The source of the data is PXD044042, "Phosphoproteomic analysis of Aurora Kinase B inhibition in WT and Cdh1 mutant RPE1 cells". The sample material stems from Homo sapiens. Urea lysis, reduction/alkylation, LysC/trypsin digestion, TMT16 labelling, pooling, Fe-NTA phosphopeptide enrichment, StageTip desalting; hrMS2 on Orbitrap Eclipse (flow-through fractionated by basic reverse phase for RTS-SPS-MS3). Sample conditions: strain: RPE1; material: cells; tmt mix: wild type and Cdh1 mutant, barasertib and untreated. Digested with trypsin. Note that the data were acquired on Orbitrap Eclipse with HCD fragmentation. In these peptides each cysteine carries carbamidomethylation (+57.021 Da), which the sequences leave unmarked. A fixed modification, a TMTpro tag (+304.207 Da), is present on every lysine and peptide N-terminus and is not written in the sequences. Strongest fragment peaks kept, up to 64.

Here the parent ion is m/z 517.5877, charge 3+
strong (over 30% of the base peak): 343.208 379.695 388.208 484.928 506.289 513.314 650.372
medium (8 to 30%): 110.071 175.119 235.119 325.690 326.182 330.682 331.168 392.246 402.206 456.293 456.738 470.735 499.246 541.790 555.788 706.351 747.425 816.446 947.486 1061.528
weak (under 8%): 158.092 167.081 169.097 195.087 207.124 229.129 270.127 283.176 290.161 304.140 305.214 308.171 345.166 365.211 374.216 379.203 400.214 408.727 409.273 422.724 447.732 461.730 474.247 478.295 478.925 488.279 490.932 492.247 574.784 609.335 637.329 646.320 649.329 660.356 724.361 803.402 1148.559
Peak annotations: y1 +R (175.12), y3 +PA (343.21), y4 +L (456.29), y5 +G (513.31), y6 +H (650.37), y6^2 (325.69), y7 +P (747.43), y7^2 (374.22), b1 +S (392.25), b2 +N (506.29), b3 +M (637.33), y1-NH3 (158.09), y2-NH3 (229.13), y3-NH3 (326.18), y8-H3PO4 (816.45), y8-H3PO4^2 (408.73), y9-H3PO4 (947.49), y9-H3PO4^2 (474.25), y10-H3PO4 (1061.53), b2-H2O (488.28), b4-H3PO4 (706.35), b5-H3PO4 (803.40), b6-H3PO4^2 (470.74), b7-H3PO4^2 (499.25), b8-H3PO4^2 (555.79), a2 (478.30), a3 (609.34), precursor-H3PO4^3 (484.93), internal PA (169.10), internal HG (195.09), internal PH-CO (207.12), internal PH (235.12), internal HGL (308.17), imm H (110.07), tag ion (305.21)
Leading candidate: SNMS(+79.97)PHGLPAR - 99%
Theoretical neutral mass: 1549.7397 Da
Precursor mass error: +1.0 ppm
Share of listed intensity explained: 67%
Protein match: Metastasis-associated protein MTA1 (MTA1, Q13330)
Residues: 446-456
Species: Homo sapiens
Order taken from the database: P9-A10